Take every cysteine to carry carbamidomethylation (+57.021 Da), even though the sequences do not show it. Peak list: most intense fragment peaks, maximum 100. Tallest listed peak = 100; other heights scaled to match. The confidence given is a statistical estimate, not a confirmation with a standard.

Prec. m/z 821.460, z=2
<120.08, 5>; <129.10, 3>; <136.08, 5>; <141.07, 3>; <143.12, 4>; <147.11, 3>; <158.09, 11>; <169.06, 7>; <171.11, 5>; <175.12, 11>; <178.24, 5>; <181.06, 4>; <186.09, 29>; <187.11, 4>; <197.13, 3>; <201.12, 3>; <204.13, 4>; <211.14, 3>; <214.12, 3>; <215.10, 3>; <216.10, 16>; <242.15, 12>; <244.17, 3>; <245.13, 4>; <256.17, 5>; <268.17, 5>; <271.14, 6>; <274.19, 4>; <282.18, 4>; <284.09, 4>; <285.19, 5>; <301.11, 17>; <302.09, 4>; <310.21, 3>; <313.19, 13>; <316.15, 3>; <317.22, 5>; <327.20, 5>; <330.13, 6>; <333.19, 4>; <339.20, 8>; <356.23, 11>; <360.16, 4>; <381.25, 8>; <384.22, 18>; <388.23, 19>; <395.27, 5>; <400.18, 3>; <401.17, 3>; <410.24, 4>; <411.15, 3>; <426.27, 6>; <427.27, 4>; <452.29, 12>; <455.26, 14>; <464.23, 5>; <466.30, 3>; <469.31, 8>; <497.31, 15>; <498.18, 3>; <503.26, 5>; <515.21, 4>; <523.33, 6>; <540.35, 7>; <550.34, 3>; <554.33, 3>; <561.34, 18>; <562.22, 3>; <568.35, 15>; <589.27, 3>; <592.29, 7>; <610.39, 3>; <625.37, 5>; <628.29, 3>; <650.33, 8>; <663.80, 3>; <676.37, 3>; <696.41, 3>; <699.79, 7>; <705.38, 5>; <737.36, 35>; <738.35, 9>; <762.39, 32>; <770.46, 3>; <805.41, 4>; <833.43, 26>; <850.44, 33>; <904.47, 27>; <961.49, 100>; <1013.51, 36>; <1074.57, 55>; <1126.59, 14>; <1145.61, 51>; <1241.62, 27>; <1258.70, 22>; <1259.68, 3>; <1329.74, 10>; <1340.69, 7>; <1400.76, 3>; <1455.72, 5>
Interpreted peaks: 175.12 (y1 +R); 333.19 (y3 +GT); 464.23 (y4 +M); 592.29 (y5 +Q); 705.38 (y6 +I); 762.39 (y7 +G); 833.43 (y8 +A); 904.47 (y9 +A); 961.49 (y10 +G); 1074.57 (y11 +L); 1145.61 (y12 +A); 1258.70 (y13 +L); 1329.74 (y14 +A); 1400.76 (y15 +A); 171.11 (b2 +GL); 242.15 (b3 +A); 313.19 (b4 +A); 384.22 (b5 +A); 497.31 (b6 +L); 568.35 (b7 +A); 158.09 (y1-NH3); 550.34 (b7-H2O); 143.12 (a2); 285.19 (a4); 356.23 (a5); 469.31 (a6); 540.35 (a7); 214.12 (internal AAA); 256.17 (internal LAA); 327.20 (internal LAAA)
Candidate: GLAAALALGAAGIQMGTR (99%)
Matched intensity: 49%
Measured neutral mass: 1640.905 Da
Residues whose order the peaks leave open: G1-L2, G16-T17
Probable second peptide in the scan: NADVDLYISFDNVR, 2+, precursor 820.90. Ions: 186.09 (b2); 274.19 (y2); 301.11 (b3); 388.23 (y3); 400.18 (b4); 503.26 (y4); 515.21 (b5); 628.29 (b6); 650.33 (y5); 737.36 (y6); 850.44 (y7); 1013.51 (y8); 1126.59 (y9); 1241.62 (y10); 1340.69 (y11); 1455.72 (y12)

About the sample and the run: organism=Moorella thermoacetica ATCC 39073. Digestion was done with trypsin. The measurements used Orbitrap Fusion Lumos as the mass spectrometer and HCD for fragmentation.